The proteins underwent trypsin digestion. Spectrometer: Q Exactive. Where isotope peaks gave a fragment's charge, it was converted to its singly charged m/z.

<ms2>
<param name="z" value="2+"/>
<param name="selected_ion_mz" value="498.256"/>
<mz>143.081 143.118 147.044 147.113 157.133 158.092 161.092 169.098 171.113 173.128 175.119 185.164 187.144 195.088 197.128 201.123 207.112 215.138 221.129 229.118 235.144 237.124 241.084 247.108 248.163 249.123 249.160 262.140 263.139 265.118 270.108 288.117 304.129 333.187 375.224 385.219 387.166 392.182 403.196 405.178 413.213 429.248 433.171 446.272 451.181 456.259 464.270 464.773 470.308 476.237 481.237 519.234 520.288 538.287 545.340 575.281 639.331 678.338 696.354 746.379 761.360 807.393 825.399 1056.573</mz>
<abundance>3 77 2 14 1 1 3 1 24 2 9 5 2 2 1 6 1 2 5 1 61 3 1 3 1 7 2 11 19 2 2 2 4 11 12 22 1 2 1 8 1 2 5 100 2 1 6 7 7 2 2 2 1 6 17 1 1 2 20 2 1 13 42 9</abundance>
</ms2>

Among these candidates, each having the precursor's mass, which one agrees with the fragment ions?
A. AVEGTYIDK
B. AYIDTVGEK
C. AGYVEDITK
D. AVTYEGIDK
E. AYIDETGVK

A - AVEGTYIDK. Count the b and y ions that match: 8 for A, 1 for B, 2 for C, 5 for D and 1 for E.

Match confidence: 0.99
What each peak is: 143.118 (a_2), 147.113 (y_1), 171.113 (b_2), 262.140 (y_2), 270.108 (internal EGT-H2O), 288.117 (internal EGT), 375.224 (y_3), 392.182 (internal YID), 451.181 (internal EGTY), 538.287 (y_4), 639.331 (y_5), 696.354 (y_6), 807.393 (y_7-H2O), 825.399 (y_7)